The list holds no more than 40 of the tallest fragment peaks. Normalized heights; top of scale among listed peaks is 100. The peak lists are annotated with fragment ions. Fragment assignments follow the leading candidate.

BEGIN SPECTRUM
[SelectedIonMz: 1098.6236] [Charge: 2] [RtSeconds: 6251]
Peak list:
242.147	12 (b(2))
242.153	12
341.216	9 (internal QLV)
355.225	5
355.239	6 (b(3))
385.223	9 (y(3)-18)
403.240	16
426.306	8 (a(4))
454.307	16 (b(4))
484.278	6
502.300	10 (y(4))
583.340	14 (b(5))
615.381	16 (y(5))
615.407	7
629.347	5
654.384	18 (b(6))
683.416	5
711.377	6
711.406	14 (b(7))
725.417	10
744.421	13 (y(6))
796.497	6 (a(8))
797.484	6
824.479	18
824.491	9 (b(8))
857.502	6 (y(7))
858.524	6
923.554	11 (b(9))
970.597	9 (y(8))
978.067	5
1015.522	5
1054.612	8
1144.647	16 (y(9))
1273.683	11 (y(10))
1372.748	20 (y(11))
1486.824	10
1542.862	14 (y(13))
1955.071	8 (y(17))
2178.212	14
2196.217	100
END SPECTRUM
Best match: LQLVEAGLVEC[+71.0371]LLEIVQQK
Probability: 99%
Calculated mass: 2195.2235 Da
Cleavages seen: 14 of 18
Taxon: Homo sapiens
Order taken from the database: L1-Q2, V16-K19

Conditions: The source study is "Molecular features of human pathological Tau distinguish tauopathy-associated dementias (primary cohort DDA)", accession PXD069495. Origin (species): Homo sapiens. Proteins were cut into peptides with trypsin. These spectra were measured on timsTOF Pro.